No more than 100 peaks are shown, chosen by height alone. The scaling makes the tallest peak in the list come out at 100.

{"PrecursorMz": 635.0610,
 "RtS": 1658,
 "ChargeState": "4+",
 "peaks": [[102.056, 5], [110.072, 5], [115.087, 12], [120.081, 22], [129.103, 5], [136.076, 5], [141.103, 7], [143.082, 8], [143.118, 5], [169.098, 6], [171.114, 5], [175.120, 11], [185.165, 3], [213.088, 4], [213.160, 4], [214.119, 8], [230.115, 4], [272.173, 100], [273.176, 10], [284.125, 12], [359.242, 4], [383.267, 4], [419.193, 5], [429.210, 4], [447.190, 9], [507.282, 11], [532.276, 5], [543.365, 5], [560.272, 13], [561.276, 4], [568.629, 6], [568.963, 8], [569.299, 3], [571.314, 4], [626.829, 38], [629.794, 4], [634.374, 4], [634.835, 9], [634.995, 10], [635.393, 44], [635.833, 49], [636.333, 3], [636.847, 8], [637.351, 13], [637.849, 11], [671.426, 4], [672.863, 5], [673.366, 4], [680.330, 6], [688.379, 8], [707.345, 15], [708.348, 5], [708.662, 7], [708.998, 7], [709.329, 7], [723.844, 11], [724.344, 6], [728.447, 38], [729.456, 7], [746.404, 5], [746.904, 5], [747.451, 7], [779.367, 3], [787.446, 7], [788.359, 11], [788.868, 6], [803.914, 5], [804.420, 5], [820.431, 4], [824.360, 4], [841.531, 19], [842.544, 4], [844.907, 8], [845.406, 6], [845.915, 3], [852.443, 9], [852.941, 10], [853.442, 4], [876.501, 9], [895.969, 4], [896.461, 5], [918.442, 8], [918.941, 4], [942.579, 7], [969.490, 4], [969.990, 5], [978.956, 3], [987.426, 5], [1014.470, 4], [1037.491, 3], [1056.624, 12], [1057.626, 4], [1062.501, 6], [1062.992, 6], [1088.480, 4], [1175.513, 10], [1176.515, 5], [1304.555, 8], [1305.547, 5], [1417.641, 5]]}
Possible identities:
* AAPADYLFLESTYGDRDHKDPR: high, 99%
Mods: none
Matched intensity: 34%
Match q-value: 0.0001
Protein match: Metallo-beta-lactamase family protein (DVU_1530, Q72BV4)
Protein positions: 203-224
Taxon: Nitratidesulfovibrio vulgaris
Neutral mass: 2536.215 Da
Marked peaks: 175.120: y1 | 272.173: y2 | 680.330: y11^2+ | 723.844: y12^2+ | 788.359: y13^2+ | 844.907: y14^2+ | 918.442: y15^2+ | 143.082: b2 | 779.367: y13-18^2+ | 115.087: a2 | 284.125: internal PAD | 447.190: internal PADY | 560.272: internal PADYL | 707.345: internal PADYLF | 102.056: imm E | 110.072: imm H | 120.081: imm F | 136.076: imm Y | 273.176: y2 isotope | 561.276: internal PADYL isotope | 708.348: internal PADYLF isotope | 724.344: y12^2+ isotope | 845.406: y14^2+ isotope | 845.915: y14^2+ 2nd isotope | 918.941: y15^2+ isotope
Looks chimeric with: VNNTLGQALLAR (2+, m/z 635.37): 214.119: b2 | 359.242: y3 | 429.210: b4 | 543.365: y5 | 671.426: y6 | 728.447: y7 | 841.531: y8 | 942.579: y9 | 1056.624: y10

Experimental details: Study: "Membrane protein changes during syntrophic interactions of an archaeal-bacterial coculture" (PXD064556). Species in the dataset: Nitratidesulfovibrio vulgaris str. Hildenborough and Methanococcus maripaludis S2. The sample: material: whole cells; medium: CCMA medium, anaerobic, 37 °C; time: stationary phase. The digesting enzyme was trypsin. The spectra come from Orbitrap Exploris 480, and fragmentation was by HCD.